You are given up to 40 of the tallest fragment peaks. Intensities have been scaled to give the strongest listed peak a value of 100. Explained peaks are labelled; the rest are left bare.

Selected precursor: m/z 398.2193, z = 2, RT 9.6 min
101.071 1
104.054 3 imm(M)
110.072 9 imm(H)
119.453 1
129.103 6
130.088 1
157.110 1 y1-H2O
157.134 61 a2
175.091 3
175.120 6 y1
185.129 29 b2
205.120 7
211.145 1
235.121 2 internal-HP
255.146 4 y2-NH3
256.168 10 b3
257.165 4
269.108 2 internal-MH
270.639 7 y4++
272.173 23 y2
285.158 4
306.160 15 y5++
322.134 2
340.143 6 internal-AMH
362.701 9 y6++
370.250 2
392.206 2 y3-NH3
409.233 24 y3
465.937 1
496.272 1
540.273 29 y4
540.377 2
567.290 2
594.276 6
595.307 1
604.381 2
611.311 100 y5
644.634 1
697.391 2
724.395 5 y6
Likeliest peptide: ALAMHPR, secure
PTMs: none
Molecular formula: C34H58N12O8S
Theoretical neutral mass: 794.4221 Da
Error: +2.4 ppm
Bond coverage: 6 of 6

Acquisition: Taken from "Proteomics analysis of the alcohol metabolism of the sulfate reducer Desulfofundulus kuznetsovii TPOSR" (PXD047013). Sample species: Desulfofundulus sp. TPOSR. Sample conditions: strain: TPOSR (DSM 110707); genome: GCF_011393055.1; material: cells; treatment: lactate (20 mM) as electron donor; time: mid-exponential phase. Digest: trypsin. Note that the data were acquired on Orbitrap Exploris 480 with HCD fragmentation.